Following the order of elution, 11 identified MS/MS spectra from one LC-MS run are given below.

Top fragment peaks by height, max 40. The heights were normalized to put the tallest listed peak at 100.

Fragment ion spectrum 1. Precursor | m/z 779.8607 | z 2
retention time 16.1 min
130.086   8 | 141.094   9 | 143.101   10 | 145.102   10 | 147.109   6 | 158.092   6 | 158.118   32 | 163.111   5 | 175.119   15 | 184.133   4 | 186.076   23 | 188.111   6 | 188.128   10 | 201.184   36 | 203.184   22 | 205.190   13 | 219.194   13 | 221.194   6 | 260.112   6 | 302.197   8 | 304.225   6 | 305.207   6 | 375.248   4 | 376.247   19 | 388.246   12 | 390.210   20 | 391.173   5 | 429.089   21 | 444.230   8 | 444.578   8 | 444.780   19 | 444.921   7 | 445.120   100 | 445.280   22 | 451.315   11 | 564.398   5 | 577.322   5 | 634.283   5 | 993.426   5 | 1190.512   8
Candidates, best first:
1. [+304.2054]-M[+15.9949]LC[+57.0215]AEEDQSR (90%)
Mass error: -0.1 ppm | Matched intensity: 9% | Neutral mass: 1557.707 Da
Peaks accounted for: 175.119: y1 | 390.210: y3 | 634.283: y5 | 158.092: y1-NH3 | 305.207: tag ion

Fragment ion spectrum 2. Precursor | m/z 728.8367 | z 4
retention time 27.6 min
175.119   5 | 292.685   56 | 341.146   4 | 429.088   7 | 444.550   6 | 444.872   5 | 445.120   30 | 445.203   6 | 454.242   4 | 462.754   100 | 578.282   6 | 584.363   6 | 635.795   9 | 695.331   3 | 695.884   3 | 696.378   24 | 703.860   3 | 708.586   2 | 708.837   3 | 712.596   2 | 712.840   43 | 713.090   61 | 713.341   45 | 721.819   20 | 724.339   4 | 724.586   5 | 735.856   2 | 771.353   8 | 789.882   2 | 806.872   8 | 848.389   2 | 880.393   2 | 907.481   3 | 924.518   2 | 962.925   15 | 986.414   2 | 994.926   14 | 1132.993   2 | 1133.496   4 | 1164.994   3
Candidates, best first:
1. [+304.2054]-SSRFEEDDGDVAM[+15.9949]NDPQDGPRVR (90%)
Mass error: -4.5 ppm | Matched intensity: 78% | Neutral mass: 2911.318 Da
Peaks accounted for: 175.119: y1 | 584.363: y5 | 292.685: y5++ | 462.754: y8++ | 735.856: y13++ | 578.282: b7++ | 635.795: b8++ | 721.819: b10++ | 771.353: b11++ | 806.872: b12++ | 880.393: b13++ | 994.926: b15++ | 1164.994: b18++ | 907.481: y8-NH3 | 454.242: y8-NH3++ | 703.860: y13-CH4SO++ | 986.414: b15-NH3++ | 712.840: precursor-CH4SO++++ | 724.339: precursor-H2O++++ | 724.586: precursor-NH3++++ | 341.146: internal DPQ | 713.090: precursor-CH4SO++++ isotope | 713.341: precursor-CH4SO++++ 2nd isotope

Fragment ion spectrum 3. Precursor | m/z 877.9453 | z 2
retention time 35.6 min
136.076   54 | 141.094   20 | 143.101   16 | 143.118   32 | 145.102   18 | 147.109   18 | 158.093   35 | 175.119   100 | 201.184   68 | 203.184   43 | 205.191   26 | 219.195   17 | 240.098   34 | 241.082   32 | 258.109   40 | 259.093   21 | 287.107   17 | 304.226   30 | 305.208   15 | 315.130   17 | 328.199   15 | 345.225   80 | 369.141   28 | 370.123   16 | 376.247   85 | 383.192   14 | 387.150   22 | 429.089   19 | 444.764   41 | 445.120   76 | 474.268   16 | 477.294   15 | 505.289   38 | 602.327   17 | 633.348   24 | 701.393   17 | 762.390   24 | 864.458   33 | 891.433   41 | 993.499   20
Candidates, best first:
1. [+304.2054]-AEQEEYVQEGIR (99%)
Mass error: -1.7 ppm | Matched intensity: 64% | Neutral mass: 1753.876 Da
Peaks accounted for: 175.119: y1 | 345.225: y3 | 474.268: y4 | 602.327: y5 | 701.393: y6 | 864.458: y7 | 993.499: y8 | 376.247: b1 | 505.289: b2 | 633.348: b3 | 762.390: b4 | 891.433: b5 | 158.093: y1-NH3 | 328.199: y3-NH3 | 477.294: a2 | 240.098: internal EQ-H2O | 241.082: internal EE-H2O | 258.109: internal EQ | 259.093: internal EE | 315.130: internal QEG | 369.141: internal EQE-H2O | 387.150: internal EQE | 136.076: immonium Y | 305.208: tag ion

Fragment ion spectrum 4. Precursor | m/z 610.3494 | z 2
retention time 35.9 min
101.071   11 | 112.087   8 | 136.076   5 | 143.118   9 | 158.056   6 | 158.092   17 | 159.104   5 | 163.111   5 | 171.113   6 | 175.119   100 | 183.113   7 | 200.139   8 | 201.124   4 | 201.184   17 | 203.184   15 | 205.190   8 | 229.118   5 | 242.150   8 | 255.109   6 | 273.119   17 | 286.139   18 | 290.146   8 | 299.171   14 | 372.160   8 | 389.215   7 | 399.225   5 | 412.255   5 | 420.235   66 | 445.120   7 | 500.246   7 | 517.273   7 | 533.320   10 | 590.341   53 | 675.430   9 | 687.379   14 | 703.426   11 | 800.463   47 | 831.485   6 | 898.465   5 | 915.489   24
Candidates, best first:
1. [+304.2054]-DLGIQVDR (99%)
Mass error: -2.7 ppm | Matched intensity: 74% | Neutral mass: 1218.684 Da
Peaks accounted for: 175.119: y1 | 290.146: y2 | 389.215: y3 | 517.273: y4 | 687.379: y6 | 800.463: y7 | 420.235: b1 | 533.320: b2 | 590.341: b3 | 703.426: b4 | 831.485: b5 | 158.092: y1-NH3 | 273.119: y2-NH3 | 500.246: y4-NH3 | 675.430: a4 | 143.118: internal LG-CO | 171.113: internal LG | 242.150: internal IQ | 299.171: internal GIQ | 412.255: internal LGIQ | 101.071: immonium Q | 112.087: immonium R-NH3

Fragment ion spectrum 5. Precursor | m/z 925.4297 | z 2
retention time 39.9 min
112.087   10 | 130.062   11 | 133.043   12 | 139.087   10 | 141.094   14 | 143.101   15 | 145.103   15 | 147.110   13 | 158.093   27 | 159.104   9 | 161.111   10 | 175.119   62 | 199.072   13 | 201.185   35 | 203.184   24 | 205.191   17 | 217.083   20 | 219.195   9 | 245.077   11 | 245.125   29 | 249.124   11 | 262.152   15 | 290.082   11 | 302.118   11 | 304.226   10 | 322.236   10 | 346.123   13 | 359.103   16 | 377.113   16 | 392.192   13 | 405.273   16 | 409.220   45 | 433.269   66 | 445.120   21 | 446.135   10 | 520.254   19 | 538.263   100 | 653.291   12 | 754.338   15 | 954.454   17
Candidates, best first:
1. [+304.2054]-QSSC[+57.0215]ESITDEFSR (99%)
Mass error: -1.0 ppm | Matched intensity: 69% | Neutral mass: 1848.845 Da
Peaks accounted for: 175.119: y1 | 262.152: y2 | 409.220: y3 | 538.263: y4 | 653.291: y5 | 754.338: y6 | 954.454: y8 | 433.269: b1 | 158.093: y1-NH3 | 245.125: y2-NH3 | 392.192: y3-NH3 | 520.254: y4-H2O | 405.273: a1 | 199.072: internal ES-H2O | 217.083: internal ES | 245.077: internal DE | 290.082: internal C[+57.0215]E | 346.123: internal TDE | 359.103: internal SC[+57.0215]E-H2O | 377.113: internal SC[+57.0215]E | 112.087: immonium R-NH3 | 133.043: immonium C(cam)

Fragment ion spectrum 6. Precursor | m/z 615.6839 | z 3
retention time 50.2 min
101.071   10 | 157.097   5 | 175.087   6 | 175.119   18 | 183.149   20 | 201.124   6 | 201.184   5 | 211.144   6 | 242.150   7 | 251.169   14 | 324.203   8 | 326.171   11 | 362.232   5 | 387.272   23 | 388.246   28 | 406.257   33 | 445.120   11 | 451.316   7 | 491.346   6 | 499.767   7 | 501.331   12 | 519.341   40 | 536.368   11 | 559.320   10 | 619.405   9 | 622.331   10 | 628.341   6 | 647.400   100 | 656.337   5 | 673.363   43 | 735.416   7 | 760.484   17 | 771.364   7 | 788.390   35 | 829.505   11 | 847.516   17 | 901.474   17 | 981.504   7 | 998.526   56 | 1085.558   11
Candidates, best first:
1. [+304.2054]-TLQISPLDNGDLVR (99%)
Mass error: -0.6 ppm | Matched intensity: 82% | Neutral mass: 1844.030 Da
Peaks accounted for: 175.119: y1 | 387.272: y3 | 559.320: y5 | 673.363: y6 | 788.390: y7 | 901.474: y8 | 998.526: y9 | 499.767: y9++ | 1085.558: y10 | 406.257: b1 | 519.341: b2 | 647.400: b3 | 760.484: b4 | 847.516: b5 | 656.337: y6-NH3 | 771.364: y7-NH3 | 981.504: y9-NH3 | 501.331: b2-H2O | 829.505: b5-H2O | 491.346: a2 | 619.405: a3 | 183.149: internal PL-CO | 201.124: internal IS | 211.144: internal PL | 242.150: internal LQ | 326.171: internal PLD | 101.071: immonium Q

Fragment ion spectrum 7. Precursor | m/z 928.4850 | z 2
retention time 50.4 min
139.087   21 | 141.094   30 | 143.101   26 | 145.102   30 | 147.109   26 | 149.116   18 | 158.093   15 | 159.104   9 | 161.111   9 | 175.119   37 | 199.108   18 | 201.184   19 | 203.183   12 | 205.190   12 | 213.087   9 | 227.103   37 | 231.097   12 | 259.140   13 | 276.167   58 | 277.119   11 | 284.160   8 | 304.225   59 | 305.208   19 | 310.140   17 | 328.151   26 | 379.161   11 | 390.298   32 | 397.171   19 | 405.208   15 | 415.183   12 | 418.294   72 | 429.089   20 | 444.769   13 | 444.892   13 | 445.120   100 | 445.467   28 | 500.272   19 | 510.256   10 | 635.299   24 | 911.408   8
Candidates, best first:
1. [+304.2054]-LPETSLFETEETR (99%)
Mass error: +2.0 ppm | Matched intensity: 36% | Neutral mass: 1854.955 Da
Peaks accounted for: 175.119: y1 | 276.167: y2 | 405.208: y3 | 635.299: y5 | 911.408: y7 | 418.294: b1 | 158.093: y1-NH3 | 259.140: y2-NH3 | 390.298: a1 | 310.140: internal PET-H2O | 328.151: internal PET | 415.183: internal PETS | 305.208: tag ion

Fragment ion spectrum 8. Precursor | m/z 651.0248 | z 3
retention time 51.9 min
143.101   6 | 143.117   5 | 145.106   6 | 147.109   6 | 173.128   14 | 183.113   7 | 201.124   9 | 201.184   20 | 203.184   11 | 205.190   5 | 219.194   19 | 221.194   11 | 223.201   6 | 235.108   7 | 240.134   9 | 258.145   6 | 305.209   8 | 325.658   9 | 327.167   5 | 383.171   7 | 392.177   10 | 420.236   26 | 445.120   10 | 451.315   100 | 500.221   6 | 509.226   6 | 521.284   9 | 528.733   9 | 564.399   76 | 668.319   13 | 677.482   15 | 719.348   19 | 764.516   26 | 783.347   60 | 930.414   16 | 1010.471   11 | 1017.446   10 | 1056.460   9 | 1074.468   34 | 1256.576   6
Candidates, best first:
1. [+304.2054]-DTM[+15.9949]DFSGLSLIK[+304.2054] (99%)
Mass error: -3.5 ppm | Matched intensity: 76% | Neutral mass: 1950.053 Da
Peaks accounted for: 451.315: y1 | 564.399: y2 | 677.482: y3 | 764.516: y4 | 420.236: b1 | 521.284: b2 | 668.319: b3 | 783.347: b4 | 930.414: b5 | 1017.446: b6 | 1074.468: b7 | 719.348: b4-CH4SO | 1010.471: b7-CH4SO | 1056.460: b7-H2O | 1256.576: b9-H2O | 173.128: internal LS-CO | 183.113: internal LS-H2O | 201.124: internal LS | 235.108: internal FS | 240.134: internal SGL-H2O | 258.145: internal SGL | 305.209: tag ion

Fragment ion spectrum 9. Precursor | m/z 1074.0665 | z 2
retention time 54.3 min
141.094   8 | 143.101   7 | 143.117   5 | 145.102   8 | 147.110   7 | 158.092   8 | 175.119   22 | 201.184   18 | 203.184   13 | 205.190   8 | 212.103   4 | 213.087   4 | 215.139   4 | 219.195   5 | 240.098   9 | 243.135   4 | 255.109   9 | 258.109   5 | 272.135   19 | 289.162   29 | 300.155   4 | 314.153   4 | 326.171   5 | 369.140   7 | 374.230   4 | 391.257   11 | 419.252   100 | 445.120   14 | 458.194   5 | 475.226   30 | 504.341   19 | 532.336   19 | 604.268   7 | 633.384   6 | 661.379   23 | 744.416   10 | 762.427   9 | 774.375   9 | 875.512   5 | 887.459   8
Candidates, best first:
1. [+304.2054]-NLETLQQELGIEGENR (99%)
Mass error: +0.5 ppm | Matched intensity: 74% | Neutral mass: 2146.118 Da
Peaks accounted for: 175.119: y1 | 289.162: y2 | 475.226: y4 | 604.268: y5 | 774.375: y7 | 887.459: y8 | 419.252: b1 | 532.336: b2 | 661.379: b3 | 762.427: b4 | 875.512: b5 | 158.092: y1-NH3 | 272.135: y2-NH3 | 458.194: y4-NH3 | 744.416: b4-H2O | 391.257: a1 | 504.341: a2 | 633.384: a3 | 215.139: internal TL | 240.098: internal QE-H2O | 243.135: internal LE | 258.109: internal QE | 300.155: internal ELG

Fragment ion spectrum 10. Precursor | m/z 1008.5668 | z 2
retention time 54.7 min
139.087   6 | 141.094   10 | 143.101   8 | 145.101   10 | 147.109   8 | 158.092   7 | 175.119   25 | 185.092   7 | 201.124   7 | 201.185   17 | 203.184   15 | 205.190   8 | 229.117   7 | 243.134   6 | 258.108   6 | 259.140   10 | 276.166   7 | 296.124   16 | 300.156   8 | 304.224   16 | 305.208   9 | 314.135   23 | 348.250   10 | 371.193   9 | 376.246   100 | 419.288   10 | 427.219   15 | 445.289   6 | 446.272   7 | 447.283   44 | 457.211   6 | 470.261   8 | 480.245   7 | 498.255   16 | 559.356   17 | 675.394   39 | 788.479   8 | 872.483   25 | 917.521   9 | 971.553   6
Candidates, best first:
1. [+304.2054]-AALDLEQVPSELAVTR (99%)
Mass error: -0.8 ppm | Matched intensity: 80% | Neutral mass: 2015.119 Da
Peaks accounted for: 175.119: y1 | 276.166: y2 | 446.272: y4 | 559.356: y5 | 872.483: y8 | 971.553: y9 | 376.246: b1 | 447.283: b2 | 675.394: b4 | 788.479: b5 | 917.521: b6 | 158.092: y1-NH3 | 259.140: y2-NH3 | 348.250: a1 | 419.288: a2 | 185.092: internal PS | 201.124: internal VT | 229.117: internal LD | 243.134: internal LE | 258.108: internal EQ | 296.124: internal PSE-H2O | 300.156: internal ALD | 314.135: internal PSE | 371.193: internal LEQ | 427.219: internal PSEL | 470.261: internal LEQV | 498.255: internal PSELA | 305.208: tag ion

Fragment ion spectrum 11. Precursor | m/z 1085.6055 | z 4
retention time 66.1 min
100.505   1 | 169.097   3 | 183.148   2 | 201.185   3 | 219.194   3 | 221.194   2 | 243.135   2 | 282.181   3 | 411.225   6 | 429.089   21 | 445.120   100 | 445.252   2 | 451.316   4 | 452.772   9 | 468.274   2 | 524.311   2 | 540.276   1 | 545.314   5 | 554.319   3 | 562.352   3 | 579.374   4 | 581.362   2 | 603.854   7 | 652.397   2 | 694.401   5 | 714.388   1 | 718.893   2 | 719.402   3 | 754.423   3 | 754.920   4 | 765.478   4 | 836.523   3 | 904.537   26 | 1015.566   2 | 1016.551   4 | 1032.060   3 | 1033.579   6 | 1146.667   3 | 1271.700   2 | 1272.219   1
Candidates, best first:
1. [+304.2054]-YIAIASTTVETAEPEK[+304.2054]EVEPALELLEPIDQK[+304.2054] (90%)
Mass error: +1.5 ppm | Matched intensity: 33% | Neutral mass: 4338.393 Da
Peaks accounted for: 451.316: y1 | 579.374: y2 | 694.401: y3 | 904.537: y5 | 452.772: y5++ | 1033.579: y6 | 1146.667: y7 | 468.274: b1 | 581.362: b2 | 652.397: b3 | 765.478: b4 | 836.523: b5 | 562.352: y2-NH3 | 1015.566: y6-H2O | 1016.551: y6-NH3 | 282.181: internal PAL | 411.225: internal EPAL | 524.311: internal PALEL

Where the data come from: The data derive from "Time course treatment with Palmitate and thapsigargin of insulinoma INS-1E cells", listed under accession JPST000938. organism=Rattus rattus. The sample: material: INS-1E insulinoma cells; strain: INS-1E. Peptides were generated by digestion with trypsin. The spectra come from LTQ Orbitrap Velos, and fragmentation was by HCD.